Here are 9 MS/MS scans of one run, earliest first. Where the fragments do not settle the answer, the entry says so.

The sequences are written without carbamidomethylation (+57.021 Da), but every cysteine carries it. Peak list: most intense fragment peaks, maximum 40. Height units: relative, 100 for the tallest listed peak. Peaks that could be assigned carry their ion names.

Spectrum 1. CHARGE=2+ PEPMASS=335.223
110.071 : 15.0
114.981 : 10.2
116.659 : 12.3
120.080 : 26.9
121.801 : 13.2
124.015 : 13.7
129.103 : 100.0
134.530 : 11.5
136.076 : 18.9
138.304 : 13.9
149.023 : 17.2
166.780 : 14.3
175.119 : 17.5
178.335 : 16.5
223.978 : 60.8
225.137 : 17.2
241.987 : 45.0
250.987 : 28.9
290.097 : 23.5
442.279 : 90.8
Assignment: no confident match

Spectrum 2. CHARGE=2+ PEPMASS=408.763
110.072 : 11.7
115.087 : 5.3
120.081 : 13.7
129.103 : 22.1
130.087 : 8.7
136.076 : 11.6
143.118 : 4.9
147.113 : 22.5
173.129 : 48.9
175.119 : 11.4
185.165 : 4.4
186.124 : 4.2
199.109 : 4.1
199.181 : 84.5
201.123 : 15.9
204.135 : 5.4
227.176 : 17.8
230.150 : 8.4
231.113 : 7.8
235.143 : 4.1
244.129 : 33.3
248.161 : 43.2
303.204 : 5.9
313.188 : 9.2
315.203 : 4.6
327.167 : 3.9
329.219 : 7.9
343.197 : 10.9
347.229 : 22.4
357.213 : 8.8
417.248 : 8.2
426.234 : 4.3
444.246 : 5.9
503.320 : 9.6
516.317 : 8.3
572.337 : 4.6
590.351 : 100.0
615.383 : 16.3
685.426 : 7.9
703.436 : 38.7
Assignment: no reliable match

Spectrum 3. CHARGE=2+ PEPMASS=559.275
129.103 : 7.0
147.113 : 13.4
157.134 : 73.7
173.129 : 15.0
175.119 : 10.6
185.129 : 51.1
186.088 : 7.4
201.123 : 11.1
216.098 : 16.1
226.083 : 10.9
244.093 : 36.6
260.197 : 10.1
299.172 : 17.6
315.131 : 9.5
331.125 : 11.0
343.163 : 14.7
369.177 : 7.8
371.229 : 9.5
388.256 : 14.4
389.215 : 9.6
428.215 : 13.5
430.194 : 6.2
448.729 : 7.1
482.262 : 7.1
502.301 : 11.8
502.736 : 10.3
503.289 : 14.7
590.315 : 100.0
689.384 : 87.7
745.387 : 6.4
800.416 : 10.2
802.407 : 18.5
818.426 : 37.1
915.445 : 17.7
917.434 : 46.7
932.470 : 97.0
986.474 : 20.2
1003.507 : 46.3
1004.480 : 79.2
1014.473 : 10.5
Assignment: no peptide assigned
Seems to contain ions of: LANEVSDQLK, charge 2, m/z 558.80; its peaks: y1 147.113, b2 185.129, y2 260.197, b3 299.172, y3 388.256, b4 428.215, y5 590.315, y6 689.384, y7 818.426, y8 932.470, y9 1003.507

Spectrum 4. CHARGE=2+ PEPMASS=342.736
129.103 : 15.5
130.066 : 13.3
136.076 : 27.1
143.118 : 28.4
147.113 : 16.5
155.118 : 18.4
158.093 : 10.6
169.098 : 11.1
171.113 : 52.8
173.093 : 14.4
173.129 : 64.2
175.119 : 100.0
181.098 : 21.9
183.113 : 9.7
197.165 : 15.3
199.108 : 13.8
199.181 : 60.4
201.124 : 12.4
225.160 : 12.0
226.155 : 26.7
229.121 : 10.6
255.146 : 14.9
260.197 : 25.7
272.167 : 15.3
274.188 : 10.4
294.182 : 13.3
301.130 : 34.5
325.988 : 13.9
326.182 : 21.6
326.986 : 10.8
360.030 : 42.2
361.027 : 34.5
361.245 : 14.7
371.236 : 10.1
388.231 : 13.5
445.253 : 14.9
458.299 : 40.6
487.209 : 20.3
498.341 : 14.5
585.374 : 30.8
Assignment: no reliable match

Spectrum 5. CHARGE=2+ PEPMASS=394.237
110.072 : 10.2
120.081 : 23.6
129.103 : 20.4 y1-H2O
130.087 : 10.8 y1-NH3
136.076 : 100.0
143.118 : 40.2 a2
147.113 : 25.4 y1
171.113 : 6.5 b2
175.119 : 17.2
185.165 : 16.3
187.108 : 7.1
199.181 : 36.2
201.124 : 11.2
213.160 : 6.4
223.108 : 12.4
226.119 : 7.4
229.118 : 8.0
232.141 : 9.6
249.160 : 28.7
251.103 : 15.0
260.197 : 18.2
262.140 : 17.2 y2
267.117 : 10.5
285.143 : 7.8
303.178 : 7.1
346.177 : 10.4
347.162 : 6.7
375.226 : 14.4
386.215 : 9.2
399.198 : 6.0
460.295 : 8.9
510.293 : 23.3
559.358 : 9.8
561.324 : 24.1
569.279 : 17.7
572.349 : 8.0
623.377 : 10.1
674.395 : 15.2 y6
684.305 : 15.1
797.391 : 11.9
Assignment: LGKVQDK [long shot, 15%] or TDIAVLR [long shot, 15%]
Another sequence also explains some of the peaks.

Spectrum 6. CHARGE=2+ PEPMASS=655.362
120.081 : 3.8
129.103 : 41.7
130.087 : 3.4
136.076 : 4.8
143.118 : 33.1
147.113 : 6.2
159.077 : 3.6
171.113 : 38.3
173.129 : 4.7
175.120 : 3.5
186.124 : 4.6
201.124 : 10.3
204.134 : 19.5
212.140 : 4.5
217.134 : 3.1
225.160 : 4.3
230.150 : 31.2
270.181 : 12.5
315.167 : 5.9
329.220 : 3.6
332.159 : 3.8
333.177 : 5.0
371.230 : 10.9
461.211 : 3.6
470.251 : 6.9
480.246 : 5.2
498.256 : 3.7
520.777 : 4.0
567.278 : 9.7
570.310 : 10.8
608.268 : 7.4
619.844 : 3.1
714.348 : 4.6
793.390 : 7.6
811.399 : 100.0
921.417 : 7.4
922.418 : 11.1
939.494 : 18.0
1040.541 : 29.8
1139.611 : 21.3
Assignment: no peptide assigned

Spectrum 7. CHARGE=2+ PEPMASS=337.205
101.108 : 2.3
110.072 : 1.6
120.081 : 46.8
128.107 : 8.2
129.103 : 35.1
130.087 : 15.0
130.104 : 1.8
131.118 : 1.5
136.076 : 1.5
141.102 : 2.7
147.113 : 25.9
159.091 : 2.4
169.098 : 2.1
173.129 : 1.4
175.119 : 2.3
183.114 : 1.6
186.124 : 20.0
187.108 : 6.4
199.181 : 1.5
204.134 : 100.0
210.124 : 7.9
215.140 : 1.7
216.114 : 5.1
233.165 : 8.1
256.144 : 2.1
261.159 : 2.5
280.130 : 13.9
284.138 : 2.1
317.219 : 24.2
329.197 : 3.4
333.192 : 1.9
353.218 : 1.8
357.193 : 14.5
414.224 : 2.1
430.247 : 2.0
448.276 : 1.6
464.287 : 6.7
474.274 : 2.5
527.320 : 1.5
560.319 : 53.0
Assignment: unassigned

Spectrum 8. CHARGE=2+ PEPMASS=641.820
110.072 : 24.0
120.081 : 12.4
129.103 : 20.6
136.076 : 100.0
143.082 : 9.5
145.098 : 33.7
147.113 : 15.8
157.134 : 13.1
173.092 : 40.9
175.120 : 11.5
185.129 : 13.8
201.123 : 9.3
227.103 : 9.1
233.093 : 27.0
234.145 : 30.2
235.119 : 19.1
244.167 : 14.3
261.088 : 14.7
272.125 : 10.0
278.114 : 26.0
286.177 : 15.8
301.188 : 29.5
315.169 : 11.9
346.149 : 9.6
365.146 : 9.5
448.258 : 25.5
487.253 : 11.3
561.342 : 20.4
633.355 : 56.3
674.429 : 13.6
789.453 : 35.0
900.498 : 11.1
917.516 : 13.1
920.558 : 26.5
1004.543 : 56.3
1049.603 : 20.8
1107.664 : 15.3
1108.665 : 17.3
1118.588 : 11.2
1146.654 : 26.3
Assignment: not identified

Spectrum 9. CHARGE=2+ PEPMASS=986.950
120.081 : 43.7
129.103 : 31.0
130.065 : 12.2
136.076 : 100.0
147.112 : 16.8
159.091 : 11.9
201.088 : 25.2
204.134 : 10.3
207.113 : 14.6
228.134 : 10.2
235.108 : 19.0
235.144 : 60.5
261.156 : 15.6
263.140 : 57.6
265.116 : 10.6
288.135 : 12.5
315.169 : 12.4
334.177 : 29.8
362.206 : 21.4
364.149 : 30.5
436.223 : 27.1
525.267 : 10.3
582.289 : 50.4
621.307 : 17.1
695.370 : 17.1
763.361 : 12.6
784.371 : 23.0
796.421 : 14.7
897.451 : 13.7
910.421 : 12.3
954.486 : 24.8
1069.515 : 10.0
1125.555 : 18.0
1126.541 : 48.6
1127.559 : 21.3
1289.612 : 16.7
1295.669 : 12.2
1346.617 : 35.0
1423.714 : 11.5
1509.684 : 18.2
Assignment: unidentified
Seems to contain ions of: VYAEYGYGDGTTLGYTNK, charge 2, m/z 986.45; its peaks: y1 147.112, y2 261.156, b2 263.140, b3 334.177, y3 362.206, y4 525.267, y5 582.289, y6 695.370, y7 796.421, y9 954.486, y10 1069.515, y11 1126.541, y13 1346.617, y14 1509.684

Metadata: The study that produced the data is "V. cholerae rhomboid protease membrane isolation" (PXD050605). The material is from Vibrio cholerae O1 biovar El Tor str. N16961. Membrane fractions of Vibrio cholerae wild type, a glpG deletion mutant and an rssP insertion mutant were compared by label-free proteomics. The aim was to find proteins that need the rhomboid proteases GlpG or RssP for membrane localization. The enzyme used for digestion was trypsin. The experiment used Orbitrap Fusion Lumos as its mass spectrometer.